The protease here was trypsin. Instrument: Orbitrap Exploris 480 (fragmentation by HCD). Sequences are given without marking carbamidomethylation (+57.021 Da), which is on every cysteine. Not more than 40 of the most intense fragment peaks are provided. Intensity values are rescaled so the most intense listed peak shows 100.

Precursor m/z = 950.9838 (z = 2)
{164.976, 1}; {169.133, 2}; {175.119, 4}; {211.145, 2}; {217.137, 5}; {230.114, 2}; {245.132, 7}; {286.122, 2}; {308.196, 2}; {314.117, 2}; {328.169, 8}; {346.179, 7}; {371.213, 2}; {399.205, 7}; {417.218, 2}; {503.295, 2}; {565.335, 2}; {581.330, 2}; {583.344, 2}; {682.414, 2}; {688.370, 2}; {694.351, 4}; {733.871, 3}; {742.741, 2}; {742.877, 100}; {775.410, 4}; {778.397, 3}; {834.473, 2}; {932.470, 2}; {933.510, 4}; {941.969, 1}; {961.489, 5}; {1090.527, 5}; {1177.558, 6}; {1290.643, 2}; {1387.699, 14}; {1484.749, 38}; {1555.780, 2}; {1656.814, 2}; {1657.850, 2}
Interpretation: LMTAPPLSEWSGQTLNR, 99%
Precursor error: +0.9 ppm
Bonds covered: 12 of 16
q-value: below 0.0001
Neutral mass: 1899.953 Da
Order not shown by the fragments: L1-M2, G12-Q13, T14-N16
What each peak is:
- y1, 175.12
- y4, 503.30
- y6, 688.37
- y7, 775.41
- y8, 961.49
- y9, 1090.53
- y10, 1177.56
- y11, 1290.64
- y12, 1387.70
- y12^2, 694.35
- y13, 1484.75
- y13^2, 742.88
- y14, 1555.78
- y14^2, 778.40
- b2, 245.13
- b3, 346.18
- b4, 417.22
- y13-18^2, 733.87
- b3-18, 328.17
- b4-18, 399.21
- a2, 217.14
- parent-18^2, 941.97
- internal PL, 211.15
- internal QT, 230.11
- internal PPL, 308.20